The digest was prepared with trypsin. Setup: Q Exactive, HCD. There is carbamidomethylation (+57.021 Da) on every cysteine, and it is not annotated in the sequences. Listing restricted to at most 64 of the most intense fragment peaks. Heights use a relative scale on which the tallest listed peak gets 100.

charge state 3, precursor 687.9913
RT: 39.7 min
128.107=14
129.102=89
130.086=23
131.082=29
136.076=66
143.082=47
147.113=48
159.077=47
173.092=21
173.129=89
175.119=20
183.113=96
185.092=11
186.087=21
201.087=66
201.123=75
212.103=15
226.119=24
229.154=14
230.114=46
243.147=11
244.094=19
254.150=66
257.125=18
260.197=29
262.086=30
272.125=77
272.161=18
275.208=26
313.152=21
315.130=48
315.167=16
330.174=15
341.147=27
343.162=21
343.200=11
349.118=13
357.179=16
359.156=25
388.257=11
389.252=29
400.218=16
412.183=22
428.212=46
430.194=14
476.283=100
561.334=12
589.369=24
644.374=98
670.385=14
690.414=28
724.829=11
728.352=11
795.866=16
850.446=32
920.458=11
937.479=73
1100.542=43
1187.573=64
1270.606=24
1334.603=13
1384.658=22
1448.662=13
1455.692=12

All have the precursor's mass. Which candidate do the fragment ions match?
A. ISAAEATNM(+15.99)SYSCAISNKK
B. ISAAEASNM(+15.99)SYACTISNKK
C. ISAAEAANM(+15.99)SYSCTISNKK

Candidate C, ISAAEAANM(+15.99)SYSCTISNKK.

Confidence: 99%
Fragment assignments:
476.283: y4
183.113: b2-H2O
173.129: a2
129.102: y1-H2O
272.125: internal AAE
201.123: b2
937.479: y8
201.087: internal AE
254.150: b3-H2O
136.076: imm. Y
1187.573: y10
147.113: y1
159.077: internal SA
143.082: internal AA
230.114: internal SAA
1100.542: y9
850.446: y7
262.086: internal NM(+15.99)
131.082: internal SA-CO
389.252: y3
690.414: y6
275.208: y2
359.156: internal SAAE
1270.606: y11-CH4SO
589.369: y5
130.086: y1-NH3
1384.658: y12-CH4SO
343.162: internal AAEA
186.087: internal AN
173.092: internal AE-CO
257.125: internal AAN
272.161: b3
795.866: y14++
315.167: internal ISN
212.103: internal SAA-H2O
349.118: internal NM(+15.99)S
1334.603: y11
1448.662: y12
1455.692: y13-CH4SO
920.458: y8-NH3
343.200: b4
724.829: y12++
728.352: b8
243.147: internal NK